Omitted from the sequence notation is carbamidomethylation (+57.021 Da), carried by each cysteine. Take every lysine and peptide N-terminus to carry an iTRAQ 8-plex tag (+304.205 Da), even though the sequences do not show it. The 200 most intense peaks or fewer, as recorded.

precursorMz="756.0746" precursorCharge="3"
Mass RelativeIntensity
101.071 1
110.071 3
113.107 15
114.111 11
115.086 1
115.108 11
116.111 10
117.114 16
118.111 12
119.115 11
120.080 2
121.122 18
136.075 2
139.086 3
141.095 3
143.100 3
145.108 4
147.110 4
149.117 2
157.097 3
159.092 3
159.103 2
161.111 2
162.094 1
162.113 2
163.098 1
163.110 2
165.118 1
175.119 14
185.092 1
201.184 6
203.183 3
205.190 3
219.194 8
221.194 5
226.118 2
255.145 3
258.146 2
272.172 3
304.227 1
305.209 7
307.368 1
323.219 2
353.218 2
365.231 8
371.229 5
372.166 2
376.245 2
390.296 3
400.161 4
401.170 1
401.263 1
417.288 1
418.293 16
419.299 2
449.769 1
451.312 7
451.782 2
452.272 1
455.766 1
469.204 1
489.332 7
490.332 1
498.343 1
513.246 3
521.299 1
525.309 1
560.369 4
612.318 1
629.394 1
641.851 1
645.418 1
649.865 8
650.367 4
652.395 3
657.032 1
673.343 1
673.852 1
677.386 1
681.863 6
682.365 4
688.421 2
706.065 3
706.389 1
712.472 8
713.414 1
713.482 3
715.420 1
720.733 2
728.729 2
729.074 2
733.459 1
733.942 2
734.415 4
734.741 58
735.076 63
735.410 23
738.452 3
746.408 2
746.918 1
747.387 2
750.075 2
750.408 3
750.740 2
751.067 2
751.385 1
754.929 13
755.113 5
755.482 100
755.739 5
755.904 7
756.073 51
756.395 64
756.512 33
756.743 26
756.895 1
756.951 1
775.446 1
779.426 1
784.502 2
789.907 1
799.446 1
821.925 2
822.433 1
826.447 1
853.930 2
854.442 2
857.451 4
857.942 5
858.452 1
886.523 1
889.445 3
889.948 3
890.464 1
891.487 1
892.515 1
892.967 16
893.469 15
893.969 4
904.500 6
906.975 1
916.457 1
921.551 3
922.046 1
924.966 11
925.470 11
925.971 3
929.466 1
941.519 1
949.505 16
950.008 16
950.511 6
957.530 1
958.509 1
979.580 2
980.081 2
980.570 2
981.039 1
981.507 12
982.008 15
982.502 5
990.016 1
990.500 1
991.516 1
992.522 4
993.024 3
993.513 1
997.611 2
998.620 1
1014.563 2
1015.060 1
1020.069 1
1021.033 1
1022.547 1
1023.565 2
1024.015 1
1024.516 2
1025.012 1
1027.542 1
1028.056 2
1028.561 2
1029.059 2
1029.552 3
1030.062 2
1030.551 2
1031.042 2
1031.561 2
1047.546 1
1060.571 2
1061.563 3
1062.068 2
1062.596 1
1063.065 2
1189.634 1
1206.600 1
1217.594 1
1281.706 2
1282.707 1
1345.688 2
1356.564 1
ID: IAAQSEPSEM(+15.99)TRFPLLR - 0.99
Formula: C92[13C]7H164N27[15N]O30S
Error: -3.3 ppm
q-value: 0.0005
Precursor neutral mass: 2265.202 Da
Assignments: 735.076 precursor-CH4SO^3+i, 734.741 precursor-CH4SO^3, 756.073 precursor^3, 735.410 precursor-CH4SO^3+2i, 121.122 reporter ion, 892.967 y16-CH4SO^2, 117.114 reporter ion, 418.293 b1, 982.008 b15-NH3^2+i, 113.107 reporter ion, 893.469 y16-CH4SO^2+i, 175.119 y1, 118.111 reporter ion, 981.507 b15-NH3^2, 119.115 reporter ion, 114.111 reporter ion, 115.108 reporter ion, 924.966 y16^2, 925.470 y16^2+i, 116.111 reporter ion, 649.865 y11-CH4SO^2, 489.332 b2, 904.500 b6, 681.863 y11^2, 982.502 b15-NH3^2+2i, 893.969 y16-CH4SO^2+2i, 857.451 y15-CH4SO^2, 650.367 y11-CH4SO^2+i, 682.365 y11^2+i, 560.369 b3, 889.445 y15^2, 925.971 y16^2+2i, 750.408 precursor-H2O^3+i, 889.948 y15^2+i, 390.296 a1, 688.421 b4, 750.075 precursor-H2O^3, 853.930 y14^2, 451.782 y7^2, 1345.688 y11-NH3, 750.740 precursor-H2O^3+2i, 821.925 y14-CH4SO^2, 419.299 b1+i, 789.907 y13^2, 490.332 b2+i, 101.071 imm. Q, 498.343 y4, 401.263 y6^2, 916.457 y16-NH3^2, 990.016 b15^2, 673.343 y11-NH3^2, 822.433 y14-CH4SO^2+i

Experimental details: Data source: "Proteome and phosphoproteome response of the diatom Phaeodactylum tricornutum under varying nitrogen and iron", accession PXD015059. Sample organism: Phaeodactylum tricornutum. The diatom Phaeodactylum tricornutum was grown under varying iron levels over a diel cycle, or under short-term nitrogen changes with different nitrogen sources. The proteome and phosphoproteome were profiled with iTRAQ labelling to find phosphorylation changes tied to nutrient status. Sample details: material: cells. The proteins underwent trypsin digestion. The measurements were made on LTQ Orbitrap Velos.